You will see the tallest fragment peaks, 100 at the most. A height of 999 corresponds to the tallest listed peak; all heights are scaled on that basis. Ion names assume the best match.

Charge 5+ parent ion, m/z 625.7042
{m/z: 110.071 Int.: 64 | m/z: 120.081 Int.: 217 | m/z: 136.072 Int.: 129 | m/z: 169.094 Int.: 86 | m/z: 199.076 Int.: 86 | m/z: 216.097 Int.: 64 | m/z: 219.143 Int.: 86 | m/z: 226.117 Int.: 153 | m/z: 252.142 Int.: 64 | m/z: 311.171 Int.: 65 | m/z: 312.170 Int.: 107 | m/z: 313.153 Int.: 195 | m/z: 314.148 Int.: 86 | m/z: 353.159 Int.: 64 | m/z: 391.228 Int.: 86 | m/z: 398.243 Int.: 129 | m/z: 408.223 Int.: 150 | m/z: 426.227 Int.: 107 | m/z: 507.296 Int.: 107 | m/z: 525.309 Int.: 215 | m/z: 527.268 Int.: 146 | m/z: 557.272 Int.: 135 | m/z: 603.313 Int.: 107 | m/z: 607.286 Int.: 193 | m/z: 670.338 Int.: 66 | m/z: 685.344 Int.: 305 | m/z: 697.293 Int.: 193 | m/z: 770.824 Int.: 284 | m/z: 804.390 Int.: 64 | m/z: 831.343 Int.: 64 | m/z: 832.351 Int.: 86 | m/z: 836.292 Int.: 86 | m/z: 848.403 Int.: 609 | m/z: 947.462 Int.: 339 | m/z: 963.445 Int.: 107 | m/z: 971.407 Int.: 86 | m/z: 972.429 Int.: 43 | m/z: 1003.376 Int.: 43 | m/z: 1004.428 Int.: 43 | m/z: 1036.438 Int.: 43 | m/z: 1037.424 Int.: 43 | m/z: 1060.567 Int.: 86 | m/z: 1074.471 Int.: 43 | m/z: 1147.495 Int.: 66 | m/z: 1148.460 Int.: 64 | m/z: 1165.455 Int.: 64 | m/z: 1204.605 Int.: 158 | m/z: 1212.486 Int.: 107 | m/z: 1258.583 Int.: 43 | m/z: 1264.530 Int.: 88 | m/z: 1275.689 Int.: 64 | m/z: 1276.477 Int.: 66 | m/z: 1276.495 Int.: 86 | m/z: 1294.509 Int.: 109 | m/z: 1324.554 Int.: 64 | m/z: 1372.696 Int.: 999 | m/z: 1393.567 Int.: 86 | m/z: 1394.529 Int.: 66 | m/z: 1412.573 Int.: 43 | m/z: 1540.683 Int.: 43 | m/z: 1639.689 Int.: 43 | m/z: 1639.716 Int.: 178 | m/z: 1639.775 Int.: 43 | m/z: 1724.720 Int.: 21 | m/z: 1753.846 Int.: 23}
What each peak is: Imm-H at 110.071, Imm-F at 120.081, internal NT at 216.097, internal PAG at 226.117, internal PAGS at 313.153, internal NTH at 353.159, y4 at 527.268, y6 at 685.344, b10(2+) at 697.293, b11(2+) at 770.824, y7 at 848.403, y8 at 947.462, y9 at 1060.567, y11 at 1204.605, b9-18 at 1276.495, b9 at 1294.509, y13 at 1372.696, b10 at 1393.567, b12 at 1639.716
Top candidate: ESLC[+305.0682]VREGDVFVIPAGSIVYSANTHR
Certainty: 30%
Lower-ranked matches: none of these (70%)
Observed mass: 3123.485 Da

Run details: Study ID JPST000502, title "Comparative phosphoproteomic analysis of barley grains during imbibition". Sample details: organism: Hordeum vulgare; strain: Golden Promise; material: embryo; extract: phosphopeptide enrichment (HAMMOC, titania). Proteins were subjected to digestion with trypsin. Recorded on TripleTOF 5600.